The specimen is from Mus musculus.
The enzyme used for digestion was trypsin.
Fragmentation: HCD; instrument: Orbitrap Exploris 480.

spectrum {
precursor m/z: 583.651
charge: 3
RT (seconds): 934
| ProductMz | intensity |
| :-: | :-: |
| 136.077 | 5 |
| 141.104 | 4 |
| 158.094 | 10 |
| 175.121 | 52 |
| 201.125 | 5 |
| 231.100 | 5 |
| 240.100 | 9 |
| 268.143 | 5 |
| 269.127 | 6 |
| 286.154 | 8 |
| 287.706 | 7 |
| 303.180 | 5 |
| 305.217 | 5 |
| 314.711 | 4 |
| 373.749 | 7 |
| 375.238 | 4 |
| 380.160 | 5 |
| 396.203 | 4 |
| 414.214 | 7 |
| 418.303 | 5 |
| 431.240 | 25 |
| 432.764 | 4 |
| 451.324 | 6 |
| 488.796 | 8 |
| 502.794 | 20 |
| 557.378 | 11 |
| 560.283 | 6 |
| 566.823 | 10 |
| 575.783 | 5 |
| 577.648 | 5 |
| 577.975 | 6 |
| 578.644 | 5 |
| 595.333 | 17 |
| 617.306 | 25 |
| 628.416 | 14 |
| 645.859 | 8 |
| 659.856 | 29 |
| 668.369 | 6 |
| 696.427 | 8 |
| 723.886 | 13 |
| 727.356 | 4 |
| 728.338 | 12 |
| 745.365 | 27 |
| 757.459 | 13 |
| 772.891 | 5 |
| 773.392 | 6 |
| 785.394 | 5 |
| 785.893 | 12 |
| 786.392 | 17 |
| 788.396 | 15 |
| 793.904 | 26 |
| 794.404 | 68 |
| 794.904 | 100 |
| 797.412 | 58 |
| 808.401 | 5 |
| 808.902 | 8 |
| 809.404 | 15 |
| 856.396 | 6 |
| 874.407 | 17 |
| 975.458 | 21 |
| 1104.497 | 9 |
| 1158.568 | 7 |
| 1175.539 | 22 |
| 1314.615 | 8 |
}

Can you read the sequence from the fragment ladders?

The precursor has m/z 583.651 and charge 3+, which gives a neutral mass of 1747.931 Da.

y series, C-terminal end first, starting from the mass of water plus a proton (19.018):
y1 175.121: +156.103 = R
y2 303.180: +128.059 = Q
y3 431.240: +128.060 = Q
y4 560.283: +129.043 = E
y5 617.306: +57.023 = G
y6 745.365: +128.059 = Q
y7 874.407: +129.042 = E
y8 975.458: +101.051 = T
y9 1104.497: +129.039 = E
y10 1175.539: +71.042 = A
From the final y ion to the full peptide (MH+): 573.40 = a gap that may be L/I + R, after taking off the terminal +304.21 (this step gives no order)

What the steps support is <gap 573.40>AETEQGEQQR; they leave the rest open.

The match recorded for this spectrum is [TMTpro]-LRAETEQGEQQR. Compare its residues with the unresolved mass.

[TMTpro]-LR accounts for the 573.40 gap (calc. 573.392).
The whole peptide comes to 1747.914 Da, against 1747.931 measured.

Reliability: almost certain, 99%
Explained peaks:
* 158.094 = y1-NH3
* 175.121 = y1
* 231.100 = internal ET
* 286.154 = y2-NH3
* 287.706 = b2 2+
* 303.180 = y2
* 305.217 = cleaved tag
* 314.711 = b3-NH3 2+
* 414.214 = y3-NH3
* 418.303 = b1
* 431.240 = y3
* 502.794 = b6 2+
* 557.378 = b2-NH3
* 560.283 = y4
* 566.823 = b7 2+
* 577.648 = precursor-H2O 3+
* 577.975 = precursor-NH3 3+
* 595.333 = b8 2+
* 617.306 = y5
* 628.416 = b3-NH3
* 659.856 = b9 2+
* 723.886 = b10 2+
* 727.356 = y6-H2O
* 728.338 = y6-NH3
* 745.365 = y6
* 757.459 = b4-NH3
* 856.396 = y7-H2O
* 874.407 = y7
* 975.458 = y8
* 1104.497 = y9
* 1175.539 = y10
* 1314.615 = y11-NH3